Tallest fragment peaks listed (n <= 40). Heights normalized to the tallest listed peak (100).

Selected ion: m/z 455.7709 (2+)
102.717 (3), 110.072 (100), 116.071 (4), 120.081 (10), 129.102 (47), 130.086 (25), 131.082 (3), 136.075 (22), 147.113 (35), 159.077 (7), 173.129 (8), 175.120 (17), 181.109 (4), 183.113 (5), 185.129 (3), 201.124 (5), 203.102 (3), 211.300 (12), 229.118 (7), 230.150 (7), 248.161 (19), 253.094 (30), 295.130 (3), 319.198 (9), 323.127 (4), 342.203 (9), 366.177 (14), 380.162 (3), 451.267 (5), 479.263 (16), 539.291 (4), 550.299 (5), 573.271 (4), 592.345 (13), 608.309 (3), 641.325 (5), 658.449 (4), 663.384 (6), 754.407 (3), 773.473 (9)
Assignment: HDIILATK
Confidence: 0.99
Modified residues: none
Calculated monoisotopic mass: 909.5284 Da
Mass error: -1.2 ppm
Share of listed intensity explained: 73%
Backbone bonds with an ion: 7 of 7
From protein: Uncharacterized oxidoreductase YqkF (yqkF, P54569)
Location: 69-76
Species: Bacillus subtilis
Order not shown by the fragments: none
Peak identities:
m/z 110.072: immonium H
m/z 129.102: y1-18
m/z 130.086: y1-17
m/z 147.113: y1
m/z 185.129: int. LA
m/z 201.124: int. DI-28
m/z 229.118: int. DI
m/z 230.150: y2-18
m/z 248.161: y2
m/z 253.094: b2
m/z 319.198: y3
m/z 342.203: int. DII
m/z 366.177: b3
m/z 451.267: a4
m/z 479.263: b4
m/z 592.345: b5
m/z 658.449: y6
m/z 663.384: b6
m/z 773.473: y7

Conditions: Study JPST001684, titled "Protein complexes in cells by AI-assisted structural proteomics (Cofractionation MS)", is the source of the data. This sample is of Bacillus subtilis subsp. subtilis str. 168 origin. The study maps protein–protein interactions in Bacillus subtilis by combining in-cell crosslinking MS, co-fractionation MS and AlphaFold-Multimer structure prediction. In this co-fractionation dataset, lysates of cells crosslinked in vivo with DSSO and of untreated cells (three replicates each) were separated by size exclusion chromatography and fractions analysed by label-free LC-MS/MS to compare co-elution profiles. The proteins had been digested by trypsin. Which instrument? Q Exactive.